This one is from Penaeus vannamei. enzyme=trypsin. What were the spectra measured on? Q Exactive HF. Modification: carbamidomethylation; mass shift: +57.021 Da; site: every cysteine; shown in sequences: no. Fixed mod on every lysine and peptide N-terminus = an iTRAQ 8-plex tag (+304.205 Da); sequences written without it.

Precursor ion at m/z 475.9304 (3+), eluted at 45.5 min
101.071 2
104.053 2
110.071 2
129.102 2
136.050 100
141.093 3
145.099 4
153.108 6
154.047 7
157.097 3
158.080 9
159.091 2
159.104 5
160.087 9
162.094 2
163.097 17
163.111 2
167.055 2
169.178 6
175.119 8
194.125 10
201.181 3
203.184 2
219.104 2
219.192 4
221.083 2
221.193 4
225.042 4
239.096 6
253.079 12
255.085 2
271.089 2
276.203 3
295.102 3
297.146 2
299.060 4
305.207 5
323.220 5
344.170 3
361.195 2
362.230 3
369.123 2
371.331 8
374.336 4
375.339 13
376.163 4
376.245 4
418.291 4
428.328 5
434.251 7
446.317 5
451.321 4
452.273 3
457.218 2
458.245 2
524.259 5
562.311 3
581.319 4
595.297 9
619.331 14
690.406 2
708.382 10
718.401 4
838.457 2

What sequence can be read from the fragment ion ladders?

In neutral form, the 3+ precursor at m/z 475.9304 has a mass of 1424.769 Da.

y series, C-terminal residue first, counted from water plus a proton (19.018):
y1 175.119: +156.101 = R
y2 361.195: +186.076 = W
y3 524.259: +163.064 = Y
y4 595.297: +71.038 = A
y5 708.382: +113.085 = L/I
Last y ion to whole peptide (MH+): 717.39 = a gap of unknown composition

b series, read from the N-terminus, starting from a proton (1.007):
b1 434.251: +433.244 = E with the terminal +304.21
b2 562.311: +128.060 = Q
b3 619.331: +57.020 = G
b4 718.401: +99.070 = V

Calculated mass 1424.772 Da; matched peptide EQGVLAYWR. Caveat: nothing in these steps tells L from I.

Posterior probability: 99%
Interpreted peaks: 619.331 [b3], 708.382 [y5], 595.297 [y4], 175.119 [y1], 434.251 [b1], 524.259 [y3], 718.401 [b4], 344.170 [y2-NH3], 562.311 [b2], 159.091 [imm(W)], 101.071 [imm(Q)], 361.195 [y2], 690.406 [a4]